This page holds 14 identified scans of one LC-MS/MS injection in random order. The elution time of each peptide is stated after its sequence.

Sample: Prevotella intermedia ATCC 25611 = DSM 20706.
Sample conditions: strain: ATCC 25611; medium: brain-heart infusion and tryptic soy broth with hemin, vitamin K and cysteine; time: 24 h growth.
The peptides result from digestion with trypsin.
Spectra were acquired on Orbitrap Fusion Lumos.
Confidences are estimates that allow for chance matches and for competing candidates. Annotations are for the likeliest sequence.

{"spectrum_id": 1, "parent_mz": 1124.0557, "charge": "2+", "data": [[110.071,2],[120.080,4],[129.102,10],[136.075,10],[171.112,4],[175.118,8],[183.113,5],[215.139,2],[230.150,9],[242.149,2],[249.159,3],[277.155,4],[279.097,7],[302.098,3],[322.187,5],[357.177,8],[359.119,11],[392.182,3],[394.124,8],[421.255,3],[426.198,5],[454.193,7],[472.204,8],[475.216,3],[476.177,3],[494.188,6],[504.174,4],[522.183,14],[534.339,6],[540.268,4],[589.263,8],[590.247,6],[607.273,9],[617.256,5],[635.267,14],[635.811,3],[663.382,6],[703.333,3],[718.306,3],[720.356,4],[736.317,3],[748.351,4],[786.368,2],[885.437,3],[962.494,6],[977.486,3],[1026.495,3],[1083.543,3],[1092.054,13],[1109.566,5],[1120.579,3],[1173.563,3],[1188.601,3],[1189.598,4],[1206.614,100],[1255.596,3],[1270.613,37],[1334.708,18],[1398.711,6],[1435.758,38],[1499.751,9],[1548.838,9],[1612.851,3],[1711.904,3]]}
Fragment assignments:
mz,ion
175.118,y1
322.187,y2
421.255,y3
534.339,y4
663.382,y5
1026.495,y8
1173.563,y9
1270.613,y10
635.811,y10++
1398.711,y11
1499.751,y12
1612.851,y13
171.112,b2
242.149,b3
357.177,b4
472.204,b5
635.267,b6
748.351,b7
977.486,b9
962.494,y8-CH4SO
1109.566,y9-CH4SO
1206.614,y10-CH4SO
1334.708,y11-CH4SO
1435.758,y12-CH4SO
1548.838,y13-CH4SO
1711.904,y14-CH4SO
454.193,b5-H2O
617.256,b6-H2O
607.273,a6
720.356,a7
1092.054,prec-CH4SO++
302.098,internal-ADD
359.119,internal-GADD
392.182,internal-DYI
394.124,internal-DDY
120.080,imm. F
136.075,imm. Y
Likeliest peptide: IGADDYITKPFSM(ox)EELVFR
Estimated probability: 99%
RT (min): 47.1

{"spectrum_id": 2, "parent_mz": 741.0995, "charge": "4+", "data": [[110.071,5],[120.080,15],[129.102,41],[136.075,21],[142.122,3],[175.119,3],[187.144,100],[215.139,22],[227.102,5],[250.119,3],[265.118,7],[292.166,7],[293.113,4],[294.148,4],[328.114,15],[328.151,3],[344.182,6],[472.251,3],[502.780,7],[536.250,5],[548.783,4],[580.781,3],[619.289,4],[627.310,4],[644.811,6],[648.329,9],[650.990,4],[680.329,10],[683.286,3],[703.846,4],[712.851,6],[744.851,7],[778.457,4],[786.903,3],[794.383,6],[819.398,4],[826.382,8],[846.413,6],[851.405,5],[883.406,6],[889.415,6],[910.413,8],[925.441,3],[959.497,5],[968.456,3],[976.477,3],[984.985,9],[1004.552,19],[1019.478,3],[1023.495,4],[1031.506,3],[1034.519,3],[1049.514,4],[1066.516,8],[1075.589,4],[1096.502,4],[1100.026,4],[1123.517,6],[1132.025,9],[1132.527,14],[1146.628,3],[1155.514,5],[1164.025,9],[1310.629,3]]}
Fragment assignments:
mz,ion
294.148,y2
536.250,y5
683.286,y6
910.413,y8
1023.495,y9
580.781,y10++
644.811,y12++
680.329,y13++
744.851,y14++
826.382,y15++
883.406,y16++
1164.025,y21++
215.139,b2
344.182,b3
1049.514,b9
1310.629,b11
129.102,y1-H2O
472.251,y5-CH4SO
619.289,y6-CH4SO
846.413,y8-CH4SO
959.497,y9-CH4SO
548.783,y10-CH4SO++
648.329,y13-CH4SO++
712.851,y14-CH4SO++
794.383,y15-CH4SO++
851.405,y16-CH4SO++
1132.025,y21-CH4SO++
1155.514,y21-NH3++
1031.506,b9-H2O
187.144,a2
227.102,internal-PE
265.118,internal-EY-CO
292.166,internal-YK
293.113,internal-EY
328.151,internal-PET
110.071,imm. H
120.080,imm. F
136.075,imm. Y
1132.527,y21-CH4SO++ M+1
Likeliest peptide: TIEYKPETSFNYEAGAHLNLM(ox)GGQM(ox)K
Estimated probability: 99%
RT (min): 36.1

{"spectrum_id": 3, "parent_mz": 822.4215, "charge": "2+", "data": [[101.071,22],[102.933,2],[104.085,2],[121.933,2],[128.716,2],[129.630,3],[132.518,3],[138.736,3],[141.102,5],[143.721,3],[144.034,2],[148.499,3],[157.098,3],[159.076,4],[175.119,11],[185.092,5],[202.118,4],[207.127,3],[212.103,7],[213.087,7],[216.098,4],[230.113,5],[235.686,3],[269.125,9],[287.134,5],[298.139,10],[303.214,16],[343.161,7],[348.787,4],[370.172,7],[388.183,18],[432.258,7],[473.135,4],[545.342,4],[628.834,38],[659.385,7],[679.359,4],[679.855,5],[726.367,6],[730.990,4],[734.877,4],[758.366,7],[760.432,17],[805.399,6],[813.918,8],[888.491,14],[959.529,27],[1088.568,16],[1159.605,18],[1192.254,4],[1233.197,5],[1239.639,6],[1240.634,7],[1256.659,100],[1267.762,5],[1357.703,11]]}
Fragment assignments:
mz,ion
175.119,y1
303.214,y2
432.258,y3
545.342,y4
659.385,y5
760.432,y6
888.491,y7
959.529,y8
1088.568,y9
1159.605,y10
1256.659,y11
628.834,y11++
1357.703,y12
679.359,y12++
159.076,b2
287.134,b3
388.183,b4
1239.639,y11-NH3
734.877,y13-NH3++
269.125,b3-H2O
370.172,b4-H2O
726.367,b14-H2O++
202.118,internal-QT-CO
212.103,internal-QT-H2O
216.098,internal-SQ
230.113,internal-QT
298.139,internal-PAE
101.071,imm. Q
679.855,y12++ M+1
1240.634,y11-NH3 M+1
Likeliest peptide: ASQTPAEAQTNLEKR
Estimated probability: 99%
RT (min): 21.7

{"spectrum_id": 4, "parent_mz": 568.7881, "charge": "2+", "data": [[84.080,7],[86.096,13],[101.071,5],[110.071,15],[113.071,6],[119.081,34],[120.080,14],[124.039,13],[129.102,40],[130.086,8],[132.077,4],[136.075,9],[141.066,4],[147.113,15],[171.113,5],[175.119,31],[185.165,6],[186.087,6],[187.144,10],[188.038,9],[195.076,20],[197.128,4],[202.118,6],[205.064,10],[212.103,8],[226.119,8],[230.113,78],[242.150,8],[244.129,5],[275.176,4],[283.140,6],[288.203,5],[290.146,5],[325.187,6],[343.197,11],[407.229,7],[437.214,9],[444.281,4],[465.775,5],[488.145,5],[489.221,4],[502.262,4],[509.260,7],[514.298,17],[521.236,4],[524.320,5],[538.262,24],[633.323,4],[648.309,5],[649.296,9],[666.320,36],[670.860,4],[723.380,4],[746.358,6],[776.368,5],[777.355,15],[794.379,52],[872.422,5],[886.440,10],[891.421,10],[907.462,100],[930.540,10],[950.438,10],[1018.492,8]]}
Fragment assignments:
mz,ion
175.119,y1
290.146,y2
437.214,y3
538.262,y4
666.320,y5
794.379,y6
907.462,y7
230.113,b2
343.197,b3
521.236,y4-NH3
648.309,y5-H2O
649.296,y5-NH3
776.368,y6-H2O
777.355,y6-NH3
1018.492,y8-NH3
509.260,y8-H2O++
212.103,b2-H2O
325.187,b3-H2O
202.118,a2
242.150,internal-QL
86.096,imm. L/I
101.071,imm. Q
120.080,imm. F
Likeliest peptide: TQLQQTFDR
Estimated probability: 99%
RT (min): 26.7

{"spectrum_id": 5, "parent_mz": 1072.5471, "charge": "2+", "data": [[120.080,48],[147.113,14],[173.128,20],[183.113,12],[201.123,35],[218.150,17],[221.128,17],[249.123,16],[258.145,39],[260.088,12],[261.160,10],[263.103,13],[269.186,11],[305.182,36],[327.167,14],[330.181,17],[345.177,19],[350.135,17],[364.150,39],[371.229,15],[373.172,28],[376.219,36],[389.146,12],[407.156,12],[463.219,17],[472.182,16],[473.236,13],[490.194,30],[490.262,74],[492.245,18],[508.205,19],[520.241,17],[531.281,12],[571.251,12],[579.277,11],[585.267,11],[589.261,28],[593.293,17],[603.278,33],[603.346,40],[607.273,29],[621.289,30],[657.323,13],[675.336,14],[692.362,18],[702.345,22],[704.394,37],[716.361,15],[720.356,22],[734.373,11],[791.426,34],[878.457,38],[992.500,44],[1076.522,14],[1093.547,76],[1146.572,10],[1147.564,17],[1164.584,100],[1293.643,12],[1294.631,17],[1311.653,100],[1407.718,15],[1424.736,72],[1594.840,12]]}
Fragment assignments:
mz,ion
147.113,y1
218.150,y2
305.182,y3
376.219,y4
490.262,y5
603.346,y6
704.394,y7
791.426,y8
878.457,y9
992.500,y10
1093.547,y11
1164.584,y12
1311.653,y13
1424.736,y14
1594.840,y16
201.123,b2
463.219,b4
607.273,b6
720.356,b7
473.236,y5-NH3
1076.522,y11-NH3
1146.572,y12-H2O
1147.564,y12-NH3
1293.643,y13-H2O
1294.631,y13-NH3
1407.718,y14-NH3
183.113,b2-H2O
330.181,b3-H2O
589.261,b6-H2O
702.345,b7-H2O
173.128,a2
579.277,a6
692.362,a7
221.128,internal-TF-CO
249.123,internal-TF
258.145,internal-SGI
260.088,internal-DSG
261.160,internal-LF
263.103,internal-FD
350.135,internal-FDS
364.150,internal-TFD
371.229,internal-SGIL
373.172,internal-DSGI
407.156,internal-FDSG
120.080,imm. F
Likeliest peptide: VTFDSGILFATNSSTLNASAK
Estimated probability: 99%
RT (min): 48.0

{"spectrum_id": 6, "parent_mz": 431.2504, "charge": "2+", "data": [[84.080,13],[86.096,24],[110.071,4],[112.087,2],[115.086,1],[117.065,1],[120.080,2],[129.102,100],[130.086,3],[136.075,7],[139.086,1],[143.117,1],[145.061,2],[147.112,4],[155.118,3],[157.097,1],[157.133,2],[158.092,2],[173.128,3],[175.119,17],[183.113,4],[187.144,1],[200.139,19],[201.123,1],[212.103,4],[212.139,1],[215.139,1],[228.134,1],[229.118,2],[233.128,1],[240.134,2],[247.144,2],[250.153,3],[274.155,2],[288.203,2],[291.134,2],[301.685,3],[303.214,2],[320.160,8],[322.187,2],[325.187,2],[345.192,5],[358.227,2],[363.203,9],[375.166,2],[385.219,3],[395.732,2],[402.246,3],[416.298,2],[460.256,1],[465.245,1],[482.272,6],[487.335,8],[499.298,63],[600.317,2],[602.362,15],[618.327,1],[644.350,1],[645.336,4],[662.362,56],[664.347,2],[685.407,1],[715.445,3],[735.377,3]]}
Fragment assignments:
mz,ion
175.119,y1
288.203,y2
402.246,y3
499.298,y4
250.153,y4++
662.362,y5
395.732,y6++
200.139,b2
363.203,b3
460.256,b4
158.092,y1-NH3
385.219,y3-NH3
482.272,y4-NH3
645.336,y5-NH3
183.113,b2-NH3
345.192,b3-H2O
212.103,internal-PN
228.134,internal-NI
325.187,internal-PNI
375.166,internal-YPN
84.080,imm. K-NH3
86.096,imm. L/I
112.087,imm. R-NH3
136.075,imm. Y
Likeliest peptide: AKYPNIR
Estimated probability: 99%
Likely also present: GSIDAIKR (2+), giving b2 145.061, y2 303.214, y3 416.298, y4 487.335, y5 602.362, y6 715.445
RT (min): 21.4

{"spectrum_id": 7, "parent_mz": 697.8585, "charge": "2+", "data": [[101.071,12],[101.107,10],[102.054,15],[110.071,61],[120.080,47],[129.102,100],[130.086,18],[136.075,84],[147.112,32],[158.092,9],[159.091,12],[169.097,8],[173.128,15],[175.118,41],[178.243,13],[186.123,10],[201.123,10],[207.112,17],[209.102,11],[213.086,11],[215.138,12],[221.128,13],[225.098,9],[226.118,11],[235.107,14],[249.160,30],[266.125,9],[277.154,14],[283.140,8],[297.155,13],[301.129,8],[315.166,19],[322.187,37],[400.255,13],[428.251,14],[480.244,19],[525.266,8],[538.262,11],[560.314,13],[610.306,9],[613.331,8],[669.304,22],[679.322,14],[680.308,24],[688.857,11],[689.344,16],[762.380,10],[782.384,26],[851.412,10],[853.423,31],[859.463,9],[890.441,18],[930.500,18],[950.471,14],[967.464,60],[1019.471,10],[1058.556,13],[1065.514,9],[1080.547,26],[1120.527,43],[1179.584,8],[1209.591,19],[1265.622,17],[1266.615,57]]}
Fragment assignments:
mz,ion
175.118,y1
322.187,y2
538.262,y4
669.304,y5
782.384,y6
853.423,y7
967.464,y8
1080.547,y9
1209.591,y10
1266.615,y11
186.123,b2
315.166,b3
428.251,b4
613.331,b6
158.092,y1-NH3
169.097,b2-NH3
297.155,b3-H2O
525.266,b5-NH3
101.107,a1
400.255,a4
688.857,prec-H2O++
689.344,prec-NH3++
102.054,imm. E
120.080,imm. F
Likeliest peptide: KGEINALMSEFR
Estimated probability: 99%
Likely also present: KSLDVEELFGEK (2+), giving y1 147.112, y4 480.244, y7 851.412, y9 1065.514, y11 1265.622
RT (min): 39.6

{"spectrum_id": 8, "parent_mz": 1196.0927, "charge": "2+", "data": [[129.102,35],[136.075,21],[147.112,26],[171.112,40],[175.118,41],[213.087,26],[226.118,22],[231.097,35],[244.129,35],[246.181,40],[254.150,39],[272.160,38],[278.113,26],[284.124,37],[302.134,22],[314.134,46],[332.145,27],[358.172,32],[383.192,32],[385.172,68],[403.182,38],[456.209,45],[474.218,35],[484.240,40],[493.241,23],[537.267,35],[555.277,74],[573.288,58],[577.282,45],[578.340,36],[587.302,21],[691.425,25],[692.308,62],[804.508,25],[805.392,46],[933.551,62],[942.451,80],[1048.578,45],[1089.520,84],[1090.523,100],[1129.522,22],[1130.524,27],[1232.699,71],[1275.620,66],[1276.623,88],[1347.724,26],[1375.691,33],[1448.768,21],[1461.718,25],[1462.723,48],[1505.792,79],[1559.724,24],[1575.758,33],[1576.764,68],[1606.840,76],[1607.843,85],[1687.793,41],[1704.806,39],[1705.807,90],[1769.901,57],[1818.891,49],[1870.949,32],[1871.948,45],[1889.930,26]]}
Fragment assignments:
mz,ion
175.118,y1
578.340,y4
691.425,y5
804.508,y6
933.551,y7
1048.578,y8
1232.699,y10
1347.724,y11
1448.768,y12
1505.792,y13
1606.840,y14
1769.901,y15
1870.949,y16
244.129,b2
358.172,b3
226.118,b2-H2O
136.075,imm. Y
1607.843,y14 M+1
1871.948,y16 M+1
Likeliest peptide: DKNYTYTGTDAIDEIIFQKR
Estimated probability: 98%
Likely also present: VATETAIENSVSVFHIDSDEVK (2+), giving y1 147.112, b2 171.112, y2 246.181, b3 272.160, b6 573.288, y5 577.282, y6 692.308, y7 805.392, y8 942.451, y9 1089.520, y11 1275.620, y13 1461.718, y14 1575.758, y15 1704.806
RT (min): 44.2

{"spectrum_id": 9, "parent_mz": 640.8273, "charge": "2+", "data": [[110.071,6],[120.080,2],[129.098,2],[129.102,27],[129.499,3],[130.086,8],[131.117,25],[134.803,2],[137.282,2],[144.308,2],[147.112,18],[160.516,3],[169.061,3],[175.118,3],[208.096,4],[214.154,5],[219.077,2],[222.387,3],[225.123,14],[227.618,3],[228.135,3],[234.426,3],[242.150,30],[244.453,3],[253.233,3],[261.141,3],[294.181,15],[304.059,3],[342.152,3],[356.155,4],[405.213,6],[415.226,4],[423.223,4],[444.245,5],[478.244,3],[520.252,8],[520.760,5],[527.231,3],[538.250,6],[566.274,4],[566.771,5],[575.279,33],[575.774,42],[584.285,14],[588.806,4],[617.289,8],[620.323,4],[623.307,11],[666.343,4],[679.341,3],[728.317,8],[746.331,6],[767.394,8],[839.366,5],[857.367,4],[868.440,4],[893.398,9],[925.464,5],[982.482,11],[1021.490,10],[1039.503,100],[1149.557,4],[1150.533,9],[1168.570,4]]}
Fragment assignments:
mz,ion
147.112,y1
294.181,y2
423.223,y3
538.250,y4
666.343,y5
767.394,y6
868.440,y7
925.464,y8
982.482,y9
1039.503,y10
520.252,y10++
584.285,y11++
242.150,b2
129.102,y1-H2O
130.086,y1-NH3
405.213,y3-H2O
1021.490,y10-H2O
1149.557,y11-H2O
1150.533,y11-NH3
575.279,y11-H2O++
575.774,y11-NH3++
225.123,b2-NH3
214.154,a2
120.080,imm. F
Likeliest peptide: IQGGGTTKDEFK
Estimated probability: 99%
RT (min): 20.4

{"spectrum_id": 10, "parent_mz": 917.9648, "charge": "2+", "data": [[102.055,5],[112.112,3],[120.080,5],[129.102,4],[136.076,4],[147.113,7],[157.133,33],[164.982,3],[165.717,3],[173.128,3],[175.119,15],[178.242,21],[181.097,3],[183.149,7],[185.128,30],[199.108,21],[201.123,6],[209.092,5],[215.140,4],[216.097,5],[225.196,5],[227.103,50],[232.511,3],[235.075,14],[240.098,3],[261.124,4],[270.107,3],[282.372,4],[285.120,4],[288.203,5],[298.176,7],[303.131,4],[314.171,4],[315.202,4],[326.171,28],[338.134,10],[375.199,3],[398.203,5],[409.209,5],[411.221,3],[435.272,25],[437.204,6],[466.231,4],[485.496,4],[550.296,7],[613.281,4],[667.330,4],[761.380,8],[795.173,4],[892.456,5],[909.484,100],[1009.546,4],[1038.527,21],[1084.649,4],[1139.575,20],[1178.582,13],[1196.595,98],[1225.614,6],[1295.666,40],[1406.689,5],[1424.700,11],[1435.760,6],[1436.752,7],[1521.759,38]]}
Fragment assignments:
mz,ion
175.119,y1
288.203,y2
435.272,y3
550.296,y4
909.484,y7
1038.527,y8
1139.575,y9
1196.595,y10
1295.666,y11
1424.700,y12
1521.759,y13
761.380,y13++
185.128,b2
314.171,b3
411.221,b4
892.456,y7-NH3
1178.582,y10-H2O
1406.689,y12-H2O
157.133,a2
199.108,internal-EP-CO
209.092,internal-EP-H2O
227.103,internal-EP
261.124,internal-PY
326.171,internal-PEV
613.281,internal-PEVGTE
102.055,imm. E
120.080,imm. F
136.076,imm. Y
Likeliest peptide: AIEPEVGTEPYVDFIR
Estimated probability: 99%
RT (min): 47.7

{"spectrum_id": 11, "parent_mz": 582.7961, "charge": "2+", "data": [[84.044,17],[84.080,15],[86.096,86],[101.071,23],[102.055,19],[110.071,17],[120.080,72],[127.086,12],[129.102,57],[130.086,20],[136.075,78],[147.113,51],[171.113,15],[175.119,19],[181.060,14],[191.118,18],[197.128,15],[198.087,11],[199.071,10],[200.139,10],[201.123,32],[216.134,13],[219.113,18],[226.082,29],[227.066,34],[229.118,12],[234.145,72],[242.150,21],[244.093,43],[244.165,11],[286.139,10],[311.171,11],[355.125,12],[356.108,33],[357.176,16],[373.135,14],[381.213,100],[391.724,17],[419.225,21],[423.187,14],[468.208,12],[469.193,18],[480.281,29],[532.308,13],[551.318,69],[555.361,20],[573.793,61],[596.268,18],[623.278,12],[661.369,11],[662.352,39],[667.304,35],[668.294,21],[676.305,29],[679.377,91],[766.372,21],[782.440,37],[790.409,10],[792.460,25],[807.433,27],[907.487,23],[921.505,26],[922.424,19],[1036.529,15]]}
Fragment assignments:
mz,ion
147.113,y1
234.145,y2
381.213,y3
480.281,y4
551.318,y5
679.377,y6
792.460,y7
921.505,y8
1036.529,y9
244.093,b2
373.135,b3
129.102,y1-H2O
130.086,y1-NH3
216.134,y2-H2O
661.369,y6-H2O
662.352,y6-NH3
226.082,b2-H2O
227.066,b2-NH3
355.125,b3-H2O
356.108,b3-NH3
468.208,b4-H2O
469.193,b4-NH3
596.268,b5-H2O
667.304,b6-H2O
668.294,b6-NH3
766.372,b7-H2O
101.071,a1
573.793,prec-H2O++
171.113,internal-AV
242.150,internal-LQ
84.044,imm. E-H2O
84.080,imm. K-NH3
86.096,imm. L/I
102.055,imm. E
120.080,imm. F
Likeliest peptide: QDELQAVFSK
Estimated probability: 99%
RT (min): 37.3

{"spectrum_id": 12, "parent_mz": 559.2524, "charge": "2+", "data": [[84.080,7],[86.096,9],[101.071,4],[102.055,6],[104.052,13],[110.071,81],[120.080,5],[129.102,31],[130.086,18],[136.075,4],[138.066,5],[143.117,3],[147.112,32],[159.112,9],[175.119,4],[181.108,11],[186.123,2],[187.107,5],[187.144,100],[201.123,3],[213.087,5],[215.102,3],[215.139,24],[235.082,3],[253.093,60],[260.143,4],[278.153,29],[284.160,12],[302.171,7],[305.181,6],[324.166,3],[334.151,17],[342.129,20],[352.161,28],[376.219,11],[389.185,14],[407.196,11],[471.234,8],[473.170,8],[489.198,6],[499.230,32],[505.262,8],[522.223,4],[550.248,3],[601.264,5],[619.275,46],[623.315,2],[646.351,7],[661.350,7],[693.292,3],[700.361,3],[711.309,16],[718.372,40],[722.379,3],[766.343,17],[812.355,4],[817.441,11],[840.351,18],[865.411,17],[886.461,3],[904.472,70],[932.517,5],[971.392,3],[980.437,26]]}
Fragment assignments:
mz,ion
147.112,y1
278.153,y2
407.196,y3
522.223,y4
619.275,y5
766.343,y6
865.411,y7
980.437,y8
253.093,b2
352.161,b3
499.230,b4
711.309,b6
840.351,b7
971.392,b8
129.102,y1-H2O
130.086,y1-NH3
260.143,y2-H2O
389.185,y3-H2O
601.264,y5-H2O
235.082,b2-H2O
334.151,b3-H2O
693.292,b6-H2O
324.166,a3
471.234,a4
812.355,a7
550.248,prec-H2O++
187.107,internal-DV-CO
213.087,internal-PD
215.102,internal-DV
342.129,internal-PDE
473.170,internal-PDEM
489.198,internal-FPDE
84.080,imm. K-NH3
102.055,imm. E
104.052,imm. M
110.071,imm. H
120.080,imm. F
Likeliest peptide: HDVFPDEMK
Estimated probability: 99%
Likely also present: TISVGGVEAGTK (2+), giving b2 215.139, b3 302.171, y3 305.181, y4 376.219, y5 505.262, y7 661.350, y8 718.372, y9 817.441, y10 904.472
RT (min): 27.9

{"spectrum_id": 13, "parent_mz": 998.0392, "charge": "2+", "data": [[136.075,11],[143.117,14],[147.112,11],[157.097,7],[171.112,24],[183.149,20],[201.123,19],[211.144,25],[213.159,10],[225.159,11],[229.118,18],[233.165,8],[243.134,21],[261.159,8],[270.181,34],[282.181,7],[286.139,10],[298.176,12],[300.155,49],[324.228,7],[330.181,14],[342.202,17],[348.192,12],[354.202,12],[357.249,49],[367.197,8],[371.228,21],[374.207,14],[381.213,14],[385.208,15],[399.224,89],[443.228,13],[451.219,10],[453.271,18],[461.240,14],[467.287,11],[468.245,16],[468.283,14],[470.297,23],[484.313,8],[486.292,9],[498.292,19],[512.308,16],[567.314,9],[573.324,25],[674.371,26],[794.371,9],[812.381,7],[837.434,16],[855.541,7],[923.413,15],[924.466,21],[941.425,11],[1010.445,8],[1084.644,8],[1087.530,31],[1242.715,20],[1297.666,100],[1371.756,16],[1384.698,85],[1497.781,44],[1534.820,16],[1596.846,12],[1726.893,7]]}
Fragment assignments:
mz,ion
147.112,y1
357.249,y3
486.292,y4
573.324,y5
674.371,y6
837.434,y7
924.466,y8
1087.530,y9
1297.666,y11
1384.698,y12
1497.781,y13
1596.846,y14
157.097,b2
270.181,b3
399.224,b4
498.292,b5
468.283,y4-H2O
381.213,b4-H2O
371.228,a4
470.297,a5
143.117,internal-GI-CO
171.112,internal-GI
183.149,internal-PI-CO
201.123,internal-LS
211.144,internal-PI
213.159,internal-VL
229.118,internal-EV
243.134,internal-IE
298.176,internal-LSP
300.155,internal-GIE
342.202,internal-IEV
374.207,internal-PIY
461.240,internal-SPIY
136.075,imm. Y
Likeliest peptide: VGIEVLSPIYSYTSEPIK
Estimated probability: 99%
Likely also present: IFSIYEGTTQLQVVAAVR (2+), giving b2 261.159, b3 348.192, y8 855.541, y10 1084.644, y12 1242.715, y13 1371.756, y14 1534.820
RT (min): 50.7

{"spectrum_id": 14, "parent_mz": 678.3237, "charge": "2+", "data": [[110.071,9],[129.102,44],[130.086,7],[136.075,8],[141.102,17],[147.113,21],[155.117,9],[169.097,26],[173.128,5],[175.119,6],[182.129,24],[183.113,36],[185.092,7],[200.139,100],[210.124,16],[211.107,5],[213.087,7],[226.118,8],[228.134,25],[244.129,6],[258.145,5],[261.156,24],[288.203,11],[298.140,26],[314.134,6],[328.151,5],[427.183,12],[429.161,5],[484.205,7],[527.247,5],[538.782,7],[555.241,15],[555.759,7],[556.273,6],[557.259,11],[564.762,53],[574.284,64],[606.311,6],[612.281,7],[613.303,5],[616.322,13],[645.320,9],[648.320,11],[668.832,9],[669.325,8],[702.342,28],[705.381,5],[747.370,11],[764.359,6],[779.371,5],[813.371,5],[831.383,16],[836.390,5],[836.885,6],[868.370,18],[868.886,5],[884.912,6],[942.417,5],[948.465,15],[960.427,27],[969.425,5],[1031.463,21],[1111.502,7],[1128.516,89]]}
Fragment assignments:
mz,ion
147.113,y1
261.156,y2
574.284,y5
645.320,y6
702.342,y7
831.383,y8
960.427,y9
1031.463,y10
1128.516,y11
564.762,y11++
228.134,b2
129.102,y1-H2O
130.086,y1-NH3
244.129,y2-NH3
556.273,y5-H2O
557.259,y5-NH3
813.371,y8-H2O
942.417,y9-H2O
555.759,y11-H2O++
210.124,b2-H2O
211.107,b2-NH3
764.359,b8-H2O
200.139,a2
669.325,prec-H2O++
141.102,internal-PA-CO
169.097,internal-PA
226.118,internal-GAP
298.140,internal-PAE
314.134,internal-PTD
427.183,internal-PAEE
484.205,internal-PAEEG
555.241,internal-PAEEGA
Likeliest peptide: QVPAEEGAPTDNK
Estimated probability: 99%
RT (min): 21.5